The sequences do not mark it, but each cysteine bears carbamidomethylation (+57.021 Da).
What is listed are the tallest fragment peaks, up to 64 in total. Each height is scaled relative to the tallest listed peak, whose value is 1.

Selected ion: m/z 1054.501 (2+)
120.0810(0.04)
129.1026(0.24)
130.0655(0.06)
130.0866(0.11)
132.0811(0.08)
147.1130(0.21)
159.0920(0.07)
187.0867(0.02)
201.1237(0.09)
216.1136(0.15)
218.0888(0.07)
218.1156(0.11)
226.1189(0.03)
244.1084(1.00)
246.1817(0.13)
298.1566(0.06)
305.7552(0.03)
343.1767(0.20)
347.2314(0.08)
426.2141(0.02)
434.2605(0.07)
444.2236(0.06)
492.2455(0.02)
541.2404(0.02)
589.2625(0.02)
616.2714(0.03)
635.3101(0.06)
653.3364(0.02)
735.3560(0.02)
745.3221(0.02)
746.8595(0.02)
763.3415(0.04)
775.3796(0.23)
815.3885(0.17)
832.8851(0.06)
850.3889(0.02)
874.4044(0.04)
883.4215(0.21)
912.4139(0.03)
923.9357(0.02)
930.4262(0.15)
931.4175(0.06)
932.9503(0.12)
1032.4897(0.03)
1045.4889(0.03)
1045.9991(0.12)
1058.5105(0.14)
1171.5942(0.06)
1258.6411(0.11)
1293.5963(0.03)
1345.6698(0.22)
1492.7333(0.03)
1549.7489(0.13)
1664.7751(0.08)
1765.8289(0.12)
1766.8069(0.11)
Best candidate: GWVTDGFSSLKDYW[Dioxidation]STVK
ID confidence: highly likely, 90%
Modifications: dioxidation on W14
Molecular formula: C97H138N22O31
Bond coverage: 15 of 17
From protein: Apolipoprotein C-III (APOC3, P02656)
Position in protein: 61-78
Organism: Homo sapiens
Observed mass: 2106.987 Da
Ion assignments: b2 at 244.1084, y1-H2O at 129.1026, y13++ at 775.3796, y11 at 1345.6698, y15++ at 883.4215, y1 at 147.1130, b3 at 343.1767, y6 at 815.3885, a2 at 216.1136, y7 at 930.4262, y8 at 1058.5105, y13 at 1549.7489, y2 at 246.1817, p-NH3++ at 1045.9991, y15 at 1765.8289, y16++ at 932.9503, y1-NH3 at 130.0866, y10 at 1258.6411, int(VT) at 201.1237, y3 at 347.2314, y14 at 1664.7751, y4 at 434.2605, W immonium at 159.0920, y14++ at 832.8851, b4 at 444.2236, y5-NH3 at 635.3101, y9 at 1171.5942, b7 at 763.3415, F immonium at 120.0810, y15-H2O++ at 874.4044, b10-H2O at 1032.4897, p-H2O++ at 1045.4889, y7-H2O at 912.4139, b6 at 616.2714, y12 at 1492.7333, b12 at 1293.5963, y16-H2O++ at 923.9357, y12++ at 746.8595, b4-H2O at 426.2141, b7-H2O at 745.3221, b5-H2O at 541.2404

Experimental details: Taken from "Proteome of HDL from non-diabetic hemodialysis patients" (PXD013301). The origin of the sample is Homo sapiens. Experimental condition: material: HDL from plasma; clinical group: hemodialysis, non-diabetic. The proteins were cleaved with trypsin. The data come from Q Exactive.